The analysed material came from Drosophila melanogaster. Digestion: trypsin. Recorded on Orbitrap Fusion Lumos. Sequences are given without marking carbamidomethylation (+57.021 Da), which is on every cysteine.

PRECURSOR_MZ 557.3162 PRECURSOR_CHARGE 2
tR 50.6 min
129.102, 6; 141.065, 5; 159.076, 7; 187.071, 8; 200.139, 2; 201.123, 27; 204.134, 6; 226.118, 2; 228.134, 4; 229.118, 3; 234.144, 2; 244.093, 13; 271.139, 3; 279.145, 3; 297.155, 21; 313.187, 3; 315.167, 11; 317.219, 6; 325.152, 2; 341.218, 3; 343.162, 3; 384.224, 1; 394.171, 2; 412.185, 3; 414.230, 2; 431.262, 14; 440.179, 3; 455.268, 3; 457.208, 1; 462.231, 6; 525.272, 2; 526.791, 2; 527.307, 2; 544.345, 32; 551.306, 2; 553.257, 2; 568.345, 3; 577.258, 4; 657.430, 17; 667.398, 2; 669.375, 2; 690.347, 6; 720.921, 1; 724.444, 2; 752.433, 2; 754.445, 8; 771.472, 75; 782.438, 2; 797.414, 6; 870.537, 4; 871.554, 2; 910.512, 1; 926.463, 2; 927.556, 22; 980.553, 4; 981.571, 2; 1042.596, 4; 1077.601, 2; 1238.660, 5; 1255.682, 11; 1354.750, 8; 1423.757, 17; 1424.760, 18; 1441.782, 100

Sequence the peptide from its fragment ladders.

At charge 2+, a precursor m/z of 557.3162 gives a neutral mass of 1112.618 Da.

y ions in order from the C-terminus, measured from water plus a proton (19.018):
y2 204.134: +185.116 = a gap consistent with G + K
y3 317.219: +113.085 = L/I
y4 431.262: +114.043 = N
y5 544.345: +113.083 = L/I
y6 657.430: +113.085 = L/I
y7 771.472: +114.042 = N
y8 870.537: +99.065 = V
y9 927.556: +57.019 = G
y10 1042.596: +115.040 = D
MH+ - last y ion: 71.03 = A

b ladder, read from the N-terminal end, beginning with a proton (1.007):
b? 187.071: +186.064 = a gap consistent with W, or A + D, or E + G
b? 244.093: +57.022 = G
b? 343.162: +99.069 = V
b? 457.208: +114.046 = N
b? 797.414: +340.206 = a gap, left open
From the end of the b ladder to the whole peptide (MH+, less water): 298.20 = a gap, left open

That gives ADGVNLLNL[185.116 Da]; these steps do not settle the rest. Read L as L or I.

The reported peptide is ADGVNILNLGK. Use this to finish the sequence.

GK weighs 185.116, for the gap of 185.116.
The peptide's calculated mass is 1112.619 Da.

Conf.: 99%
Fragment ions: 129.102 y1-H2O | 159.076 a2 | 187.071 b2 | 200.139 internal NI-CO | 204.134 y2 | 228.134 internal NI | 244.093 b3 | 271.139 internal GVN | 315.167 a4 | 317.219 y3 | 325.152 b4-H2O | 341.218 internal NIL | 343.162 b4 | 384.224 internal GVNI | 414.230 y4-NH3 | 431.262 y4 | 440.179 b5-NH3 | 457.208 b5 | 544.345 y5 | 553.257 b6-NH3 | 657.430 y6 | 754.445 y7-NH3 | 771.472 y7 | 797.414 b8 | 870.537 y8 | 927.556 y9 | 1042.596 y10